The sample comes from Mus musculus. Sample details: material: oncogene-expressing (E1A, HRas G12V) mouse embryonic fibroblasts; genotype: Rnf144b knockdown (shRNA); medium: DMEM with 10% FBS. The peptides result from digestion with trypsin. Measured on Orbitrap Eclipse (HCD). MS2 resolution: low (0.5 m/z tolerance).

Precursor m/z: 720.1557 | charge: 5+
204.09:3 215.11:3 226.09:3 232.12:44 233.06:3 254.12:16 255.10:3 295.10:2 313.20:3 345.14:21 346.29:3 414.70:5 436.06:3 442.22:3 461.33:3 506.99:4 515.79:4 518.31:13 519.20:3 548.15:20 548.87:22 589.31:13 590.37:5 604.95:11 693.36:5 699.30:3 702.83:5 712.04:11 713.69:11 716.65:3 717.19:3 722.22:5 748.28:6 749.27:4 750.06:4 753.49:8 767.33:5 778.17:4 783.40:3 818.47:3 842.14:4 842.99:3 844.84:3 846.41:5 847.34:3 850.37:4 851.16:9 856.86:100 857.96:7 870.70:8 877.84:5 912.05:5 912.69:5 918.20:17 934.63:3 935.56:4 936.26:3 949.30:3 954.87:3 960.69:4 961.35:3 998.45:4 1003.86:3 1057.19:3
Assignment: FRPQTISRPLMGLGQADKDEGPGDPSQEAGTQGR
Estimated confidence: strong
PTMs: none | Theoretical neutral mass: 3595.7438 Da | Mass error: -0.5 ppm | Matched intensity: 41% | Bond coverage: 6 of 33 | From protein: Opioid growth factor receptor (Ogfr, Q99PG2) | Location: 285-318 | Species: Mus musculus | Measured neutral mass: 3595.742 Da
Identified fragments: b24^3 at 856.86; y2 at 232.12; b26^3 at 918.20; y5 at 518.31; y6 at 589.31; y8 at 846.41; y6 isotope at 590.37; y5 isotope at 519.20; y8 isotope at 847.34; y4 at 461.33